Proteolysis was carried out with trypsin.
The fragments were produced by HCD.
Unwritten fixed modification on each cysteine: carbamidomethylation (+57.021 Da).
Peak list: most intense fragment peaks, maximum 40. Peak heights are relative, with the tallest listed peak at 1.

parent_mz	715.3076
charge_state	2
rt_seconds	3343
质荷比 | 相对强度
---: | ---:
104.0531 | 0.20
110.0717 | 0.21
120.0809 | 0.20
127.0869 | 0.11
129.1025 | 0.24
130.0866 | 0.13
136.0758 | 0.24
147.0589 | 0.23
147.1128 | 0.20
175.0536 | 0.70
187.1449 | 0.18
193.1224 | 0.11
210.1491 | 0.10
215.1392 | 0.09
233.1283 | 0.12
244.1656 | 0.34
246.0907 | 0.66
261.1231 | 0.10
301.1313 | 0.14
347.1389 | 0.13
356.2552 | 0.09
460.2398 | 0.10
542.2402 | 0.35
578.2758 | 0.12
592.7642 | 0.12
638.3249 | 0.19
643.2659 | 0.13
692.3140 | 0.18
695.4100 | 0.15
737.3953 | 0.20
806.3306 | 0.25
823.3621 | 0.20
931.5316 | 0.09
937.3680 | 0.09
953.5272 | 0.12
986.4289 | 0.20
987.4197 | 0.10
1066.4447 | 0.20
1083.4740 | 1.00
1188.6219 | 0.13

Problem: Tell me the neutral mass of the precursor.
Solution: 1428.601 Da, which is the difference m/z − 1.00728 multiplied by 2.

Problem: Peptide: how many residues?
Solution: Residues: 11.

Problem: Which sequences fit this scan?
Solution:
1. [Carbamyl]-MATPYMNHYMK (near certain)

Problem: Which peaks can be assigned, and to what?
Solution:
| m/z | ion |
|---|---|
| 104.0531 | immonium M |
| 110.0717 | immonium H |
| 129.1025 | y1-H2O |
| 130.0866 | y1-NH3 |
| 136.0758 | immonium Y |
| 147.0589 | a1 |
| 147.1128 | y1 |
| 175.0536 | b1 |
| 246.0907 | b2 |
| 261.1231 | y2-NH3 |
| 301.1313 | int(HY) |
| 347.1389 | b3 |
| 542.2402 | y8++ |
| 578.2758 | y4 |
| 592.7642 | y9++ |
| 643.2659 | int(PYMNH) |
| 692.3140 | y5 |
| 806.3306 | y6-NH3 |
| 823.3621 | y6 |
| 986.4289 | y7 |
| 1066.4447 | y8-NH3 |
| 1083.4740 | y8 |